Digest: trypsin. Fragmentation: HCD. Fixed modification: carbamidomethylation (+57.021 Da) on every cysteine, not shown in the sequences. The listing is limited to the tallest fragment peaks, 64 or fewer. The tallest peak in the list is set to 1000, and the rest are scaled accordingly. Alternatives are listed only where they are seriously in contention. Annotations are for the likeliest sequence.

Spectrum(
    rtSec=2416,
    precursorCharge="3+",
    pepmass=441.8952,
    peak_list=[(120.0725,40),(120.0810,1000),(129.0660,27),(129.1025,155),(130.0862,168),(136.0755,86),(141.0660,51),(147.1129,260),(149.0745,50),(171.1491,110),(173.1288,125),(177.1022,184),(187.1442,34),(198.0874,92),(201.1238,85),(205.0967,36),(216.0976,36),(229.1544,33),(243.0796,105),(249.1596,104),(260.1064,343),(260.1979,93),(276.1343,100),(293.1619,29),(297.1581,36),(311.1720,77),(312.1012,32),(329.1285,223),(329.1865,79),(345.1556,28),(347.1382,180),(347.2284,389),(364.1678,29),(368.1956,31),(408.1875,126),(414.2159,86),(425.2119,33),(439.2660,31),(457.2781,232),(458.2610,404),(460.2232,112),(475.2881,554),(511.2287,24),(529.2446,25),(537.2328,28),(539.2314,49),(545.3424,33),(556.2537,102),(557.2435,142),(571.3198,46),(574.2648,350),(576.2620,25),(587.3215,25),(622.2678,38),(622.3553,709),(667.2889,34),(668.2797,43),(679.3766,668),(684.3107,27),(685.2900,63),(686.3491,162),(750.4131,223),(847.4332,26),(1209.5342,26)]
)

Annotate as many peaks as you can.
- imm(F), 120.0810
- internal-AG, 129.0660
- y1-H2O, 129.1025
- y1-NH3, 130.0862
- y1, 147.1129
- internal-SI-CO, 173.1288
- internal-GF-CO, 177.1022
- internal-QS-H2O, 198.0874
- internal-SI, 201.1238
- internal-GF, 205.0967
- internal-QS, 216.0976
- b2-NH3, 243.0796
- b2, 260.1064
- y2, 260.1979
- internal-FQ, 276.1343
- b3-H2O, 329.1285
- b3, 347.1382
- y3, 347.2284
- y4-H2O, 457.2781
- y4-NH3, 458.2610
- b4, 460.2232
- y4, 475.2881
- b5-H2O, 556.2537
- b5-NH3, 557.2435
- b5, 574.2648
- y5, 622.3553
- y6, 679.3766
- b7-H2O, 684.3107
- y7, 750.4131
- y8-NH3, 847.4332

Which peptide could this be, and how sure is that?
MQSINAGFQSLK (almost certain, 99%)

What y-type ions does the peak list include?
y1, y2, y3, y4, y5, y6 and y7.

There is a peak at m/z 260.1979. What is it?
At m/z 260.1979: y2, corresponding to the last 2 residues (LK), charge 1+.

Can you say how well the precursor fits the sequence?
We calculate m/z 441.8957, so the error is -1.1 ppm.

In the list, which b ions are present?
b2, b3, b4 and b5.